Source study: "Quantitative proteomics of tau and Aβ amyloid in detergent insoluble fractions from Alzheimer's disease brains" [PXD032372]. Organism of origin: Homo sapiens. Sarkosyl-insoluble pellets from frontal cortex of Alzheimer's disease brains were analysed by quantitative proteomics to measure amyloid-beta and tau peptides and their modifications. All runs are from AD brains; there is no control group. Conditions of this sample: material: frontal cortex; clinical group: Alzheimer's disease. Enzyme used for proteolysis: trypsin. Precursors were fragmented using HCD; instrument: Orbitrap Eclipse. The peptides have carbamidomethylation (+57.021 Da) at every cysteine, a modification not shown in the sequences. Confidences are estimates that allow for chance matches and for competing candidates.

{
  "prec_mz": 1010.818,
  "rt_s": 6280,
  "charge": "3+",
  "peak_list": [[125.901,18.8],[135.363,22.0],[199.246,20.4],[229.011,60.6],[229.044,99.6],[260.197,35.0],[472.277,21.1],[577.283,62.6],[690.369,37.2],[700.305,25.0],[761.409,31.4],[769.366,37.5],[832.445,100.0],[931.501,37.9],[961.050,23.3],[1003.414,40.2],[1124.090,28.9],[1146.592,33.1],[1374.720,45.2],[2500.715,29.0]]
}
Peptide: SYSSSSGSLM[Oxidation]PSLENLDLSQVAAISN[Deamidated]DLK (highly likely, 85%)
PTMs: oxidation on M10 and deamidation on N26; Theoretical neutral mass: 3029.4387 Da; Intensity explained: 52%; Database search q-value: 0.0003; Protein's organism: Homo sapiens
Matched peaks:
260.197	y2
577.283	y5
690.369	y6
761.409	y7
832.445	y8
931.501	y9
1146.592	y11
1374.720	y13
1003.414	b10